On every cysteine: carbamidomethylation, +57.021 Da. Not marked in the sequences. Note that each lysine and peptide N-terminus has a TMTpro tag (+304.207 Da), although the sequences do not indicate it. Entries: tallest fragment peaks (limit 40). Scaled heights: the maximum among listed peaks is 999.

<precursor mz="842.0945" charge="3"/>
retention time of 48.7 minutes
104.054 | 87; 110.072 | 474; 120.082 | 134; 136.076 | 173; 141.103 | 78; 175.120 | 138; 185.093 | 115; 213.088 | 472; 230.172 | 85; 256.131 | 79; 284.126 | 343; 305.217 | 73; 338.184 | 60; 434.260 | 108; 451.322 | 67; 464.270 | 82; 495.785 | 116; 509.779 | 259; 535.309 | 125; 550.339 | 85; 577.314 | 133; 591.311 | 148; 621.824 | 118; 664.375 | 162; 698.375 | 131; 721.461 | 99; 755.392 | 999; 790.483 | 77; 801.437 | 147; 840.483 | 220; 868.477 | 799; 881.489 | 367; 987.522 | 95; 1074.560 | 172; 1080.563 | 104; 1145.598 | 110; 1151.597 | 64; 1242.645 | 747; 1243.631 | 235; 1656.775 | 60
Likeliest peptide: ETYGLPDAMPASWHNLVYR (high, 99%)
Modified residues: only the fixed ones
Formula: C109[13C]7H171N27[15N]2O32S
Monoisotopic mass: 2523.2541 Da
Explained intensity: 76%
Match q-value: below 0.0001
Neutral mass: 2523.262 Da
Peak identities: 104.05 is immonium M, 110.07 is immonium H, 136.08 is immonium Y, 175.12 is y1, 185.09 is int. PD-CO, 213.09 is int. PD, 256.13 is int. PAS, 284.13 is int. PDA, 305.22 is whole tag, 338.18 is y2, 434.26 is b1, 535.31 is b2, 550.34 is y4, 621.82 is y10^2, 664.38 is y5, 698.38 is b3, 755.39 is b4, 801.44 is y6, 840.48 is a5, 868.48 is b5, 987.52 is y7, 1074.56 is y8, 1080.56 is b7, 1145.60 is y9, 1151.60 is b8, 1242.65 is y10

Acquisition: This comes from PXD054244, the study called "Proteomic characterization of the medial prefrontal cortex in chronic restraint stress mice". The sample is from Mus musculus. Conditions of this sample: material: medial prefrontal cortex. Proteolysis was carried out with trypsin. The peptides were measured on Orbitrap Fusion Lumos.